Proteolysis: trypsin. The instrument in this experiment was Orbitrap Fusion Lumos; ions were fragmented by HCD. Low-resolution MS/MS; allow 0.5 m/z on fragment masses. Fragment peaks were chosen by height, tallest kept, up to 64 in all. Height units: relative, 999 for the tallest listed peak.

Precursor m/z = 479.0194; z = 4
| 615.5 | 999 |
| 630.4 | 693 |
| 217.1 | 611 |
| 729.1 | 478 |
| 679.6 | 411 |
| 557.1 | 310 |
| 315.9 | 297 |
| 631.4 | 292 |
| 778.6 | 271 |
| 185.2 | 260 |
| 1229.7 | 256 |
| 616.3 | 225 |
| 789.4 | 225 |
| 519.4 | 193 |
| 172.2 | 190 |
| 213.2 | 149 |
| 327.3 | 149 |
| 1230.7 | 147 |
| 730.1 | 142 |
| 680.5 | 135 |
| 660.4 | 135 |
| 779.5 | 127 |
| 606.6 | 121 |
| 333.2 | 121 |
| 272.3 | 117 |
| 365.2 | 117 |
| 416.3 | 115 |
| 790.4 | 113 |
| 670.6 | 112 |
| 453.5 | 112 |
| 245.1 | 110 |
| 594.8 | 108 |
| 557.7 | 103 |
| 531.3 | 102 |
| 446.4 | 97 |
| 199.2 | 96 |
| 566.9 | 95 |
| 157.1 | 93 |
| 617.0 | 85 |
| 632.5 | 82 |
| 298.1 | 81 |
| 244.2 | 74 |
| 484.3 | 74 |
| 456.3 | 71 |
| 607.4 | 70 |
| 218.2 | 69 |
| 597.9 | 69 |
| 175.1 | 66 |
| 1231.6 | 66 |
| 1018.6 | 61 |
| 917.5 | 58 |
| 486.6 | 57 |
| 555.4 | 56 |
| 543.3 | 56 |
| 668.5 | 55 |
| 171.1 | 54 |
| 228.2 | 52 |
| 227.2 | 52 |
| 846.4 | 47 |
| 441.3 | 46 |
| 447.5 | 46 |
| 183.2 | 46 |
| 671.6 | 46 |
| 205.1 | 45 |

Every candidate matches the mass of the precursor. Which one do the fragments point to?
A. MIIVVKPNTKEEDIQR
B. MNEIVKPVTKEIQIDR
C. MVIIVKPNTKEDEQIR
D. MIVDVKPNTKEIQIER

Answer: A

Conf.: very high
Fragment assignments: 157.1 y1-H2O, 175.1 y1, 217.1 a2, 227.2 b2-H2O, 245.1 b2, 416.3 y3, 453.5 y11(3+), 486.6 y12(3+), 519.4 y13(3+), 531.3 y4, 557.1 y14(3+), 566.9 y9(2+), 594.8 y15(3+), 606.6 y10-H2O(2+), 615.5 y10(2+), 660.4 y5, 670.6 y11-H2O(2+), 679.6 y11(2+), 729.1 y12(2+), 778.6 y13(2+), 789.4 y6, 790.4 y6 M+1, 917.5 y7, 1018.6 y8, 1229.7 y10, 1230.7 y10 M+1